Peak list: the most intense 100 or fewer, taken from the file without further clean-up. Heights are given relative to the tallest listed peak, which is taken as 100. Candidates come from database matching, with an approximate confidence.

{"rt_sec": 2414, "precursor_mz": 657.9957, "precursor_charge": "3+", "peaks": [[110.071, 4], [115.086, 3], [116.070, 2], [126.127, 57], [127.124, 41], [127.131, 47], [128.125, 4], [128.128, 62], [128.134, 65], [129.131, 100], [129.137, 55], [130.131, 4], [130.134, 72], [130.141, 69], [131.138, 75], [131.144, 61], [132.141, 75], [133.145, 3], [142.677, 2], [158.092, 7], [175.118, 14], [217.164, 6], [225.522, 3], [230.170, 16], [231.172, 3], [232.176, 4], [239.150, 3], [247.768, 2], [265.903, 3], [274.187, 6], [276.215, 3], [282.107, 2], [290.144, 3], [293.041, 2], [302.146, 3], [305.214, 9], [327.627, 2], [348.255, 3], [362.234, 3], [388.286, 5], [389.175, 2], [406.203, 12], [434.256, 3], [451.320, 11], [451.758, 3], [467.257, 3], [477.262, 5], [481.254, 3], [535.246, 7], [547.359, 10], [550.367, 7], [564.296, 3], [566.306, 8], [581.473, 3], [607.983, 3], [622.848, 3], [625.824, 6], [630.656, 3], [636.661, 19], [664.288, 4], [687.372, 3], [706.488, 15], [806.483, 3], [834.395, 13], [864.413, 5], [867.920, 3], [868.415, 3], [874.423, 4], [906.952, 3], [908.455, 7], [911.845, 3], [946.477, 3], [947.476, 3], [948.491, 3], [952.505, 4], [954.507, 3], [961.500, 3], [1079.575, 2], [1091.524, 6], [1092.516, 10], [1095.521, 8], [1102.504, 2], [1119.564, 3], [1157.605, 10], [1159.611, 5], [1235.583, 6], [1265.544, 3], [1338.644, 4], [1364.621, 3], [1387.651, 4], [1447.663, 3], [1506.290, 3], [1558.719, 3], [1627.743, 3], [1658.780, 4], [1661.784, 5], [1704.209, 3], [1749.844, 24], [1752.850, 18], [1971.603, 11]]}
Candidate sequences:
  [TMTpro]-RM[Oxidation]EGSGSLGLEESGSR 0.99
PTMs: a TMTpro tag on the N-terminus and oxidation on M2; Chemical formula: C72[13C]7H135N23[15N]2O31S; Calculated monoisotopic mass: 1970.9652 Da; Mass error: +0.0 ppm; Matched intensity: 73%; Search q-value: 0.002; Protein: Nuclear inhibitor of protein phosphatase 1 (Ppp1r8, Q8R3G1); Residues: 237-252; Species: Mus musculus; Order not fixed by the main ion series: R1-M2, G4-S5, G6-S7, G9-L10, S13-S15
Labelled peaks: 129.131 [tag reporter] | 131.138 [tag reporter] | 132.141 [tag reporter] | 130.134 [tag reporter] | 130.141 [tag reporter] | 128.134 [tag reporter] | 128.128 [tag reporter] | 131.144 [tag reporter] | 126.127 [tag reporter] | 129.137 [tag reporter] | 127.131 [tag reporter] | 127.124 [tag reporter] | 636.661 [parent-CH4SO³⁺] | 175.118 [y1] | 834.395 [y8] | 406.203 [y4] | 305.214 [whole tag] | 535.246 [y5] | 158.092 [y1-NH3] | 1235.583 [y13] | 1091.524 [y11] | 864.413 [b5-NH3] | 664.288 [y6] | 128.125 [tag reporter] | 130.131 [tag reporter] | 302.146 [y3-NH3] | 1447.663 [y15-CH4SO] | 961.500 [b7-CH4SO] | 1364.621 [y14] | 133.145 [tag reporter] | 947.476 [y9] | 389.175 [y4-NH3]

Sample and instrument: The origin of the sample is Mus musculus. The sample: material: chondrocytes; extract: total protein (unenriched); fraction: 02. For digestion, trypsin was used. Mass spectrometer: Orbitrap Fusion Lumos.